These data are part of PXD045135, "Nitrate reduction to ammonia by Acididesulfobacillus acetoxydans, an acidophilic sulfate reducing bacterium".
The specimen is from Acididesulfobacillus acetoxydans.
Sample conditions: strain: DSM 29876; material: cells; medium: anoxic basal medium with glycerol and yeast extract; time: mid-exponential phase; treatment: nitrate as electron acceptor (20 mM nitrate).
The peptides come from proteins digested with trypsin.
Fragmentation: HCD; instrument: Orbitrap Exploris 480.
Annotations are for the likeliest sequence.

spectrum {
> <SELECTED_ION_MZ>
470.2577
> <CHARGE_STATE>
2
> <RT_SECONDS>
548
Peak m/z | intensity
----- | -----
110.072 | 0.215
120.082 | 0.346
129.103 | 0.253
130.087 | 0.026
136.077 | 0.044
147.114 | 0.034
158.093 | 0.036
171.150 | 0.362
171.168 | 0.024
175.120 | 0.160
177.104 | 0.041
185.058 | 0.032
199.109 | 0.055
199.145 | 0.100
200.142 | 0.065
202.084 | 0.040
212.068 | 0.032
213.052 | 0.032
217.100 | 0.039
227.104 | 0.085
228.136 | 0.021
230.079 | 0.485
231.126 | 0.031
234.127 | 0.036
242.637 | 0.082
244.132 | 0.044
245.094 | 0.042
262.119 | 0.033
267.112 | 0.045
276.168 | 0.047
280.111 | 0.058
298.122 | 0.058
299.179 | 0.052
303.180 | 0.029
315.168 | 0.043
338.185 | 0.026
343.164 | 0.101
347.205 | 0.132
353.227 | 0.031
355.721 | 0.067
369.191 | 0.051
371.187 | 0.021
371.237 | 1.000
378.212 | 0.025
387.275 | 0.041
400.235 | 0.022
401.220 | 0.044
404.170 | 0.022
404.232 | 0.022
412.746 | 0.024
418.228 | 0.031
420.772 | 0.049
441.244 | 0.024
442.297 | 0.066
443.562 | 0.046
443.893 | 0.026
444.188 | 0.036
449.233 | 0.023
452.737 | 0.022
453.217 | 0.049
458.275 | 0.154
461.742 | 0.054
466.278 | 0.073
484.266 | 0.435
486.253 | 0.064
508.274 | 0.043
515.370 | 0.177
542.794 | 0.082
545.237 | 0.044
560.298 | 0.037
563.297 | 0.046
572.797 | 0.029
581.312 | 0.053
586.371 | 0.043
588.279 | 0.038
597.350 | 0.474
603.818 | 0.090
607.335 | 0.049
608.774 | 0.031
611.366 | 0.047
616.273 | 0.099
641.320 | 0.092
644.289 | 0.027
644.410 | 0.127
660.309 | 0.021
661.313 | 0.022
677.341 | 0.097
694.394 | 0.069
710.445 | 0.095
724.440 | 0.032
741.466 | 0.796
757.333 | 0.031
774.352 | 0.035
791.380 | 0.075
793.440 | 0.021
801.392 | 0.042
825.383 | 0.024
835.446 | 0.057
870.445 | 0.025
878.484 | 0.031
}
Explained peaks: y1 +R (175.120), y3 +TA (347.205), y4 +H (484.266), y4(2+) (242.637), y5 +L (597.350), y5(2+) (299.179), y6(2+) +I (355.721), y7(2+) +N (412.746), b2 +DN (230.079), b3 +I (343.164), y1-17 (158.093), y7-17(2+) (404.232), b2-18 (212.068), b2-17 (213.052), a2 (202.084), a3 (315.168), prec-17(2+) (461.742), immonium H (110.072)
Proposed sequence: DNILHTAR (almost certain)
PTMs: none; Theoretical neutral mass: 938.4934 Da; Backbone bonds with an ion: 6 of 7; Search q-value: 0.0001; Source protein: Uncharacterized ACR, COG1993 (DEACI_2098, A0A8S0WYD9); Species: Acididesulfobacillus acetoxydans; Measured neutral mass: 938.501 Da; Order not fixed by the main ion series: T6-A7
Probably co-isolated: VVPEKVLR [z=2] - b2 (199.145), y3 (387.275), y4 (515.370), y5 (644.410), y6 (741.466)